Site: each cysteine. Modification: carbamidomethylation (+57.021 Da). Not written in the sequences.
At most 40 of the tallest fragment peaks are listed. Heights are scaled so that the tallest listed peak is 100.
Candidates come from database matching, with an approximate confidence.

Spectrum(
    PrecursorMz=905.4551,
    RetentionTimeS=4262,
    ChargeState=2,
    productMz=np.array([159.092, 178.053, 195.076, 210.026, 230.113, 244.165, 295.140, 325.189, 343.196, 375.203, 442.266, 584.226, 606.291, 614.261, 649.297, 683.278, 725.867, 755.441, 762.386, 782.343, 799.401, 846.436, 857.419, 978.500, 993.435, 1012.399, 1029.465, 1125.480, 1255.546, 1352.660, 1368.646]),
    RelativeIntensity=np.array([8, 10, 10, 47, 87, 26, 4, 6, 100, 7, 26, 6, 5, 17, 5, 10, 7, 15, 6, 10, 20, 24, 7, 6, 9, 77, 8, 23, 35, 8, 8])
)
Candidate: TQLVIPEGDHFVDDPK (prob. 90%)
PTMs: none
Calculated mass: 1808.8945 Da
Precursor error: +0.6 ppm
Termini: one end was not made by the enzyme
Interpreted peaks: 244.165 is y2; 857.419 is y7; 1029.465 is y9; 1255.546 is y11; 1368.646 is y12; 230.113 is b2; 343.196 is b3; 442.266 is b4; 325.189 is b3-18; 683.278 is int(PEGDHF)

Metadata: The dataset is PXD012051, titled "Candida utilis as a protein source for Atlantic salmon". Sample organism: Salmo salar. Recorded for this sample: material: blood plasma. Digestion: trypsin. Which instrument? Q Exactive.